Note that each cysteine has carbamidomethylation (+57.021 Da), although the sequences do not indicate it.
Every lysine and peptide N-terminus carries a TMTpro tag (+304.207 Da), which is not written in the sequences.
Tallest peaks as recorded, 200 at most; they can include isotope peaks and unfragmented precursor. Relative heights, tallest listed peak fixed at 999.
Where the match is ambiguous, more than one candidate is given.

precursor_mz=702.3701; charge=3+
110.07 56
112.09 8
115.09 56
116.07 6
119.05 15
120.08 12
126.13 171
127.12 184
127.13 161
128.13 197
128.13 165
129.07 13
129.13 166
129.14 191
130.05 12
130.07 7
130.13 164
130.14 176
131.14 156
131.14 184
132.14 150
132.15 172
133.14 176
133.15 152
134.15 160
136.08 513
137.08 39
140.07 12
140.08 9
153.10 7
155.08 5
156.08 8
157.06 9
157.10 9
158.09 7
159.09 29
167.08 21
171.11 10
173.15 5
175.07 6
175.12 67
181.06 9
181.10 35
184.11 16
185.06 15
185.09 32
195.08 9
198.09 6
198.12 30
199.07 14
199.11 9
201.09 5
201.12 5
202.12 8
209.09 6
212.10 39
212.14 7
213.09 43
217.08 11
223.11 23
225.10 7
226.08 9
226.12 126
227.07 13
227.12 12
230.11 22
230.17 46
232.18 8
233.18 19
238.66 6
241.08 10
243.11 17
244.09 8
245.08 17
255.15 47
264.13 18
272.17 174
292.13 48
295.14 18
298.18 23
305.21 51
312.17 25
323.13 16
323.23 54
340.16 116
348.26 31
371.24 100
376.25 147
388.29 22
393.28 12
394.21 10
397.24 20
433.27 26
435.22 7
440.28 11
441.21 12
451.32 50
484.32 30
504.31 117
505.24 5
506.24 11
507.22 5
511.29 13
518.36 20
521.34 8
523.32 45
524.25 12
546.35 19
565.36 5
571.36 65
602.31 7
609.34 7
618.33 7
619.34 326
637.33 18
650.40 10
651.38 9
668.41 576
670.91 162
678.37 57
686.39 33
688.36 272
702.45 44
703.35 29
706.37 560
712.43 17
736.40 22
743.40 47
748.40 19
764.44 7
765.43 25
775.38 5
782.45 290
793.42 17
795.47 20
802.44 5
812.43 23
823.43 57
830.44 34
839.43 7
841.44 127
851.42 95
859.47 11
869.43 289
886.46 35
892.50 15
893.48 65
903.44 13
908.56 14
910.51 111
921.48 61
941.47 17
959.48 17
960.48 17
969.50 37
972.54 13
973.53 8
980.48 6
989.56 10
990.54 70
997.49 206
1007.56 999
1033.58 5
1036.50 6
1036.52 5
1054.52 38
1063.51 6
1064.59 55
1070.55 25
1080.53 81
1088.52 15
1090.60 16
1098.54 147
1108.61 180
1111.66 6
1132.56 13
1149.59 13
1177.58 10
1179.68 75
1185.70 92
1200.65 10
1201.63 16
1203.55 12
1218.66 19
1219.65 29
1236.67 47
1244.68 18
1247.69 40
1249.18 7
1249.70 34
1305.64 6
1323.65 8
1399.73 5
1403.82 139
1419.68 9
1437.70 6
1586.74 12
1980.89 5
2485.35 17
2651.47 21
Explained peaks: 175.12 = y1 +R | 272.17 = y2 +P | 371.24 = y3 +V | 484.32 = y4 +I | 571.36 = y5 +S | 668.41 = y6 +P | 782.45 = y7 +N | 910.51 = y8 +Q | 1007.56 = y9 +P | 1108.61 = y10 +T | 1236.67 = y11 +Q | 1399.73 = y12 +Y | 376.25 = b1 +A | 504.31 = b2 +Q | 619.34 = b3 +D | 706.37 = b4 +S | 869.43 = b5 +Y | 997.49 = b6 +Q | 1098.54 = b7 +T | 1323.65 = b9 +PQ | 1437.70 = b10 +N | 158.09 = y1-17 | 255.15 = y2-17 | 650.40 = y6-18 | 651.38 = y6-17 | 764.44 = y7-18 | 765.43 = y7-17 | 892.50 = y8-18 | 893.48 = y8-17 | 989.56 = y9-18 | 990.54 = y9-17 | 1090.60 = y10-18 | 1218.66 = y11-18 | 1219.65 = y11-17 | 602.31 = b3-17 | 688.36 = b4-18 | 851.42 = b5-18 | 1080.53 = b7-18 | 1177.58 = b8-18 | 1305.64 = b9-18 | 1419.68 = b10-18 | 348.26 = a1 | 678.37 = a4 | 841.44 = a5 | 969.50 = a6 | 1070.55 = a7 | 157.10 = internal-PS-28 | 167.08 = internal-PS-18 | 171.11 = internal-TP-28 | 181.10 = internal-TP-18 | 184.11 = internal-NP-28 | 185.09 = internal-PS | 198.12 = internal-PQ-28 | 199.11 = internal-TP | 201.12 = internal-SI | 202.12 = internal-QT-28 | 212.10 = internal-NP | 226.12 = internal-PQ | 230.11 = internal-QT | 243.11 = internal-QN | 244.09 = internal-QD | 264.13 = internal-YQ-28 | 292.13 = internal-YQ | 298.18 = internal-PSI | 340.16 = internal-PQN | 397.24 = internal-PSIV | 441.21 = internal-TPQN | 524.25 = internal-PQNPS | 637.33 = internal-PQNPSI | 112.09 = R-17 immonium | 136.08 = Y immonium | 305.21 = cleaved tag | 126.13 = reporter | 127.12 = reporter | 127.13 = reporter | 128.13 = reporter | 128.13 = reporter | 129.13 = reporter | 129.14 = reporter | 130.13 = reporter | 130.14 = reporter | 131.14 = reporter | 131.14 = reporter | 132.14 = reporter | 132.15 = reporter | 133.14 = reporter | 133.15 = reporter | 134.15 = reporter | 137.08 = Y immonium M+1 | 227.12 = internal-PQ M+1
Assignment: AQDSYQTPQNPSIVPR, 99%
Monoisotopic mass: 2104.0874 Da; Matched intensity: 80%; Protein: Serine/threonine-protein kinase SMG1 (Smg1, A0A8I6GK52); Taxon: Rattus norvegicus; Order not shown by the fragments: none

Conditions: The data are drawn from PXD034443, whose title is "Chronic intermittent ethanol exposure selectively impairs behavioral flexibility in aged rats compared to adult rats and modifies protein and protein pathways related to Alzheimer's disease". Sample species: Rattus norvegicus. Hippocampus homogenized in 8 M urea/HEPES by sonication, reduced with TCEP, alkylated with iodoacetamide, trypsin digested; TMTpro labelled, fractionated, phosphopeptides enriched for phospho runs; analysed on Q Exactive HF. The sample: material: hippocampus; time: young adult (8 weeks old at start); tmt mix: ethanol gavage and water gavage rats; fraction: 18. The digestion used trypsin. The data come from Q Exactive HF.